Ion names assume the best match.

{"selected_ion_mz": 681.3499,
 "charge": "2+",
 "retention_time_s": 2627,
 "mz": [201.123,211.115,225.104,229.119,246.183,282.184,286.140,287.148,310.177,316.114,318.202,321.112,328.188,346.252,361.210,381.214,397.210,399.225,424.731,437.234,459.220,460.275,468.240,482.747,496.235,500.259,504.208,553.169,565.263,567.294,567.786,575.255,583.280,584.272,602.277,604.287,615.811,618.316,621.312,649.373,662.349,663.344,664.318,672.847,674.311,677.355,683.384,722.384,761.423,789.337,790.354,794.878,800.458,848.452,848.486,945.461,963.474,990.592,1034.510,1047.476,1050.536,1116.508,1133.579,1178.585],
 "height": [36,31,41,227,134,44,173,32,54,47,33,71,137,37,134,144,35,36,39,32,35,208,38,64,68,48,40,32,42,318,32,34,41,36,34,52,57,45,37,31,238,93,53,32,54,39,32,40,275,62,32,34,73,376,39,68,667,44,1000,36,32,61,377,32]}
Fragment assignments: a2 at 201.123 | b2 at 229.119 | y2 at 246.183 | VAD internal at 286.140 | b3-H2O at 310.177 | b3 at 328.188 | y3 at 361.210 | y6^2+ at 381.214 | b4 at 399.225 | y7^2+ at 424.731 | y4 at 460.275 | b5-H2O at 496.235 | DSVW(ox) internal at 504.208 | y10^2+ at 567.294 | b6-H2O at 583.280 | y5 at 662.349 | precursor-NH3^2+ at 672.847 | y6 at 761.423 | y7 at 848.452 | y8-H2O at 945.461 | y8 at 963.474 | y9 at 1034.510 | b10 at 1116.508 | y10 at 1133.579
Leading candidate: EVVADSVW(ox)VDVK [highly likely]
Formula: C61H96N14O21
Precursor error: -1.6 ppm
Intensity explained: 74%
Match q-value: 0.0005
Organism: Bos taurus
Observed mass: 1360.685 Da
Order taken from the database: E1-V2, V11-K12

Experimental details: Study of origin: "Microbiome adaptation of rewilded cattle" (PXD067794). The sample is from Bos taurus. Experimental condition: material: feces; setting: rewilded free-ranging herd, forest and coastal foraging; extract: microbial cell protein, in-gel tryptic digest. Digestion: trypsin. Measurements were performed with timsTOF Pro as the instrument.